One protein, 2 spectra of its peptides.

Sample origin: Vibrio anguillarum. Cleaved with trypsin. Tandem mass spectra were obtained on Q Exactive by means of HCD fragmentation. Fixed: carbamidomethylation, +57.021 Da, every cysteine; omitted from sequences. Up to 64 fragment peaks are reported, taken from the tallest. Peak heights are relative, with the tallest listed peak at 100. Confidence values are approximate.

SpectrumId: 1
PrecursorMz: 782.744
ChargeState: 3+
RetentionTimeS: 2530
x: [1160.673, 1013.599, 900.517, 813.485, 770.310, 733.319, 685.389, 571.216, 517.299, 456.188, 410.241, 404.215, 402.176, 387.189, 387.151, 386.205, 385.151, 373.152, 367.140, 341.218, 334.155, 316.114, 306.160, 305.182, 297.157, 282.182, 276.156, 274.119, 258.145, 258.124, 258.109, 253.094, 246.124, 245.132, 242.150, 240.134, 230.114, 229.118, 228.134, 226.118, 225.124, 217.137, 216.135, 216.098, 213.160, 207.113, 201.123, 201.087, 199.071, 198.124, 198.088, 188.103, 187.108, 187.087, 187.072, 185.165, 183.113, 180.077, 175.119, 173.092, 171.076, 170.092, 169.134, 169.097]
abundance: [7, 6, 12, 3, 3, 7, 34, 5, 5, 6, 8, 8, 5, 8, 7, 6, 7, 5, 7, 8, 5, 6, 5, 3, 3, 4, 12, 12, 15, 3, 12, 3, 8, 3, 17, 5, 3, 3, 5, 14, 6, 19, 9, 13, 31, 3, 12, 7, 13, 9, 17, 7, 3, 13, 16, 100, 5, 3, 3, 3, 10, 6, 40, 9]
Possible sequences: {"VLQSWADAEWFLSKPALQEK": "near certain"}
Fragment assignments: PA internal (169.097), AE-CO internal (173.092), LS-H2O internal (183.113), a2 (185.165), AD internal (187.072), QS-CO internal (188.103), QS-H2O internal (198.088), SK-H2O internal (198.124), AE internal (201.087), LS internal (201.123), b2 (213.160), QS internal (216.098), SK internal (216.135), QE-CO internal (230.114), LQ internal (242.150), SW-CO internal (246.124), QE internal (258.109), WA internal (258.124), y2-H2O (258.145), SW internal (274.119), y2 (276.156), PAL internal (282.182), WF-CO internal (306.160), DAE internal (316.114), WF internal (334.155), b3 (341.218), WAD internal (373.152), y3-H2O (386.205), ADAE internal (387.151), y3-NH3 (387.189), QSW internal (402.176), y3 (404.215), b4-H2O (410.241), y4 (517.299), y6 (685.389), y7 (813.485), y8 (900.517), y9 (1013.599), y10 (1160.673)

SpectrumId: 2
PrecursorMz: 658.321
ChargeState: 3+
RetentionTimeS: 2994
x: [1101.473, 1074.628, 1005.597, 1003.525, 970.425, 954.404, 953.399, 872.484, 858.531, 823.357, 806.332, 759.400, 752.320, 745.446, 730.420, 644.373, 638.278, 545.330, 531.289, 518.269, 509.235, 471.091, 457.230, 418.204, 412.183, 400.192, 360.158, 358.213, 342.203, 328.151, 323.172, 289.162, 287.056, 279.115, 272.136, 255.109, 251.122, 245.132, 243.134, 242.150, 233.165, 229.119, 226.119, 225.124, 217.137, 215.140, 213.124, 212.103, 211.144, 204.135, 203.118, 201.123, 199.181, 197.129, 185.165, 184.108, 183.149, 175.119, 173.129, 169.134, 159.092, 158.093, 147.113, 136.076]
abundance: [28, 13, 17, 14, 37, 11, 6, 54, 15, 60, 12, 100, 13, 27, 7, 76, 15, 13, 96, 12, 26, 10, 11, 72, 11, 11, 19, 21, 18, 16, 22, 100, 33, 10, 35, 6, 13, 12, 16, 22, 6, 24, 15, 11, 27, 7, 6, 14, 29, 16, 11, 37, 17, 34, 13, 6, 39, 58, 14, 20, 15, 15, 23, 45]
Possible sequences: {"NPPQGEEAFMLDLLENR": "near certain"}
Fragment assignments: y1-NH3 (158.093), y1 (175.119), a2 (184.108), LD-CO internal (201.123), b2 (212.103), LE-CO internal (215.140), ML-CO internal (217.137), LE-H2O internal (225.124), PQ internal (226.119), LD internal (229.119), LE internal (243.134), ML internal (245.132), FM-CO internal (251.122), y2-NH3 (272.136), FM internal (279.115), y2 (289.162), PPQ internal (323.172), LDL internal (342.203), MLD internal (360.158), y3-H2O (400.192), PQGE internal (412.183), y3 (418.204), PPQGE internal (509.235), y4 (531.289), PPQGEE internal (638.278), y5 (644.373), b7 (752.320), y6 (759.400), b8-NH3 (806.332), b8 (823.357), y7 (872.484), b9-NH3 (953.399), b9 (970.425), y8 (1003.525), b10 (1101.473)

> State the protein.
Aconitate hydratase B (acnB, A0AAW4BFE4).

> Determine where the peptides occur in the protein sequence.
NPPQGEEAFMLDLLENR (36-52), VLQSWADAEWFLSKPALQEK (146-165).

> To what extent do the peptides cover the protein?
4% of the sequence (37 out of 865 residues).